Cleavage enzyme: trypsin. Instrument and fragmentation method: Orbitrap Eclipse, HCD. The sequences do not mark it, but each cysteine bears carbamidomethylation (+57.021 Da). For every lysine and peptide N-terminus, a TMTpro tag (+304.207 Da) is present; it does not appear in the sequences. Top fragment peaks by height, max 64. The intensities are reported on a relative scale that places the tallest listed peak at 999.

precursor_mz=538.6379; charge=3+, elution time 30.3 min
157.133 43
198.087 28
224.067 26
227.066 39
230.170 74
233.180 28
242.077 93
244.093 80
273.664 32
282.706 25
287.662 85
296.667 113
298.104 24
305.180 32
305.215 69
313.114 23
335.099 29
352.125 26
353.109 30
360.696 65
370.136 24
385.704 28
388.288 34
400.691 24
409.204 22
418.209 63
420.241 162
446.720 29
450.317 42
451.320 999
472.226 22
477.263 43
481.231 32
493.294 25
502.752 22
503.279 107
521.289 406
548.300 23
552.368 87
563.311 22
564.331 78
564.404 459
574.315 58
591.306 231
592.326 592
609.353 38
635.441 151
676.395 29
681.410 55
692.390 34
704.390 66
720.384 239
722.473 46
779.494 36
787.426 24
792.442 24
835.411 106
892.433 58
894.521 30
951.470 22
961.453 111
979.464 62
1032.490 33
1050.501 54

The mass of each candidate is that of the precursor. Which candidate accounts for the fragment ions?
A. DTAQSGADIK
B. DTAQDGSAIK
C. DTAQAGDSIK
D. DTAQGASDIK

B.

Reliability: 99%
What each peak is: 451.320 [y1]; 564.404 [y2]; 282.706 [y2(2+)]; 635.441 [y3]; 722.473 [y4]; 779.494 [y5]; 894.521 [y6]; 420.241 [b1]; 521.289 [b2]; 592.326 [b3]; 720.384 [b4]; 835.411 [b5]; 892.433 [b6]; 979.464 [b7]; 1050.501 [b8]; 503.279 [b2-H2O]; 574.315 [b3-H2O]; 961.453 [b7-H2O]; 1032.490 [b8-H2O]; 493.294 [a2]; 564.331 [a3]; 692.390 [a4]; 951.470 [a7]; 244.093 [internal QD]; 305.215 [cleaved tag]